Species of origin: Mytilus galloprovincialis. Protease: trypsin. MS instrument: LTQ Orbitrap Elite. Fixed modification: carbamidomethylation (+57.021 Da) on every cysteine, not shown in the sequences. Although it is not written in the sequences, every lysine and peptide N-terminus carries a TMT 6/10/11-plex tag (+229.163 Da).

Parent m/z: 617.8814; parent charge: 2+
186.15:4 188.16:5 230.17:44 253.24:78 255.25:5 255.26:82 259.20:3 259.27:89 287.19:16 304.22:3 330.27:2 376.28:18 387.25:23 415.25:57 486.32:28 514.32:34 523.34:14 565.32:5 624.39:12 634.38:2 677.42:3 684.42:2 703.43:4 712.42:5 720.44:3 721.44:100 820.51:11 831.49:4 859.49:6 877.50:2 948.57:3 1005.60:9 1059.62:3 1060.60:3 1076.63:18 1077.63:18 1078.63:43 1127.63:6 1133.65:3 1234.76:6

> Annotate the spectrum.
376.28 y1+ | 523.34 y2+ | 624.39 y3+ | 721.44 y4+ | 820.51 y5+ | 948.57 y6+ | 287.19 b1+ | 415.25 b2+ | 514.32 b3+ | 712.42 b5+ | 859.49 b6+ | 703.43 y4-H2O+ | 259.20 a1+ | 387.25 a2+ | 486.32 a3+ | 684.42 a5+ | 831.49 a6+ | 1234.76 prec+ | 230.17 intact tag

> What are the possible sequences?
GQVPTFK
Reliability: very strong, 99%

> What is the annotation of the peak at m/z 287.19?
The ion b1+ accounts for m/z 287.19: the first residue (G), charge 1+.

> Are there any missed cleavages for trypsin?
Count: 0.